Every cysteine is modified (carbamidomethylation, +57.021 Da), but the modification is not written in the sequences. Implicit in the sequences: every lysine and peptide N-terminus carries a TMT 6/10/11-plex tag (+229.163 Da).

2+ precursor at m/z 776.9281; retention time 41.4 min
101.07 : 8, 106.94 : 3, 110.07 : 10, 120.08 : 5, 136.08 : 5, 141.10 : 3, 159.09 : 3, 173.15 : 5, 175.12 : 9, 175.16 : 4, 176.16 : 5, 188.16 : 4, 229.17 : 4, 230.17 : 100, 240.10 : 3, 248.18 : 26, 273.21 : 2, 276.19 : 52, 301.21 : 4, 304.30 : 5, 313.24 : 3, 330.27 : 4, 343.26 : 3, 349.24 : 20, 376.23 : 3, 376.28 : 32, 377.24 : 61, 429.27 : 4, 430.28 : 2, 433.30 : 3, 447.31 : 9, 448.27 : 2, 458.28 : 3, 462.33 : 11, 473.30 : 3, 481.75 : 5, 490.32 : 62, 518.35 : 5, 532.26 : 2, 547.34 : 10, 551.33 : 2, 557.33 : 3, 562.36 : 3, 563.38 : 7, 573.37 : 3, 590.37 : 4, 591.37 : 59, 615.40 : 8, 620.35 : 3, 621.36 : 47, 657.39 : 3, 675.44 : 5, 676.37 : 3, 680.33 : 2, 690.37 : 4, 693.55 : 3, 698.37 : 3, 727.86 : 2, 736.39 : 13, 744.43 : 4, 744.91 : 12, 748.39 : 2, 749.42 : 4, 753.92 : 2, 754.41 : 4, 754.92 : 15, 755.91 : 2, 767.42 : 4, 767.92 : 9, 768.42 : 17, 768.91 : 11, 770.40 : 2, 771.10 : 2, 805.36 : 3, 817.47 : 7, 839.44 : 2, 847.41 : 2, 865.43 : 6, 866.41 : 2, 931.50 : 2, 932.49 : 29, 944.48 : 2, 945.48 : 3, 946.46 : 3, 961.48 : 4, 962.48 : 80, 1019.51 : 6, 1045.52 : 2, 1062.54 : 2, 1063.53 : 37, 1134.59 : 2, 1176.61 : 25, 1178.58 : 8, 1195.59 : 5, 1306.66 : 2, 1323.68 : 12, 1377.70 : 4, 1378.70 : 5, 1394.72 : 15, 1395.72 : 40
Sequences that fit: {"FITPEDMNK": 0.99}
Modifications: only the fixed ones
Calculated monoisotopic mass: 1551.8373 Da
Explained intensity: 60%
Backbone bonds with an ion: 8 of 8
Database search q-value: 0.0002
Protein match: Heat shock 70 kDa protein 4L (Hspa4l, F7F2F3)
Location: 821-829
Protein's organism: Rattus norvegicus
Precursor neutral mass: 1551.842 Da
Residues whose order the peaks leave open: none
Annotated peaks:
376.28  y1+
621.36  y3+
736.39  y4+
865.43  y5+
962.48  y6+
481.75  y6++
532.26  y7++
1176.61  y8+
377.24  b1+
490.32  b2+
591.37  b3+
817.47  b5+
932.49  b6+
1063.53  b7+
473.30  y2-NH3+
847.41  y5-H2O+
944.48  y6-H2O+
573.37  b3-H2O+
1045.52  b7-H2O+
349.24  a1+
462.33  a2+
563.38  a3+
767.92  precursor-H2O++
768.42  precursor-NH3++
120.08  F immonium
230.17  cleaved tag

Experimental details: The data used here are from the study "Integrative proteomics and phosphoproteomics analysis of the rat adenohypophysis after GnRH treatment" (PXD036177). Sampled organism(s): Rattus norvegicus. Recorded for this sample: material: adenohypophysis; multiplexed conditions: negative control and GnRH (gonadorelin) treated. Protease for the digest: trypsin. Fragmentation: HCD; instrument: Q Exactive HF.